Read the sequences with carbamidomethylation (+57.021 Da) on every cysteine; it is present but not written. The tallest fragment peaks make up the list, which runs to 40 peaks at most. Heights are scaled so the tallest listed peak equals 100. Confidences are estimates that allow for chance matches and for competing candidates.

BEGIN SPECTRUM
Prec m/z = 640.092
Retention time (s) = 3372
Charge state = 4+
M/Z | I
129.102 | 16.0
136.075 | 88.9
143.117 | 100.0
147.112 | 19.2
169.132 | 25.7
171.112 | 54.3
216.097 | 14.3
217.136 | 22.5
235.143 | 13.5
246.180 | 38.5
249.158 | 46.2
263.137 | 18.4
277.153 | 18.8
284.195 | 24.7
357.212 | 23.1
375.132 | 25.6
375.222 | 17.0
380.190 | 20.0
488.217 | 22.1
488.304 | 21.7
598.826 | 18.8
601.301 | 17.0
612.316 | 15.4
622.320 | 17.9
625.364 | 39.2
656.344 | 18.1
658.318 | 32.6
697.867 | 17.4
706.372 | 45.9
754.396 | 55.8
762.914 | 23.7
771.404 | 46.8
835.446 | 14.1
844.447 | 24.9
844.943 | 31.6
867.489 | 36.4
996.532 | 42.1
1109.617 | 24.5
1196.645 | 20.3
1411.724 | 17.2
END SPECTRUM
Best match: AVLMENIVYLTNSLELEHIEVK
How sure: firm, 99%
Lower-ranked matches: n/a
Modified residues: none | Protein match: Leucine--tRNA ligase, cytoplasmic (LARS1, Q9P2J5) | Location: 1018-1039 | Taxon: Homo sapiens
Peak identities: y(1)-H2O (129.10), immonium Y (136.08), a(2) (143.12), y(1) (147.11), b(2) (171.11), internal-TN (216.10), internal-VY-CO (235.14), y(2) (246.18), internal-YL-CO (249.16), internal-VY (263.14), internal-YL (277.15), b(3) (284.20), y(3)-H2O (357.21), internal-MEN (375.13), y(3) (375.22), internal-LEH (380.19), internal-LMEN (488.22), y(4) (488.30), y(10)^2 (598.83), y(5) (625.36), b(6) (658.32), y(12)^2 (706.37), y(13)^2 (762.91), b(7) (771.40), y(14)-H2O^2 (835.45), y(14)^2 (844.45), y(14)^2 iso1 (844.94), y(7) (867.49), y(8) (996.53), y(9) (1109.62), y(10) (1196.65), y(12) (1411.72)

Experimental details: Sample species: Homo sapiens. Digestion of the proteins employed trypsin. Fragmentation was done with HCD.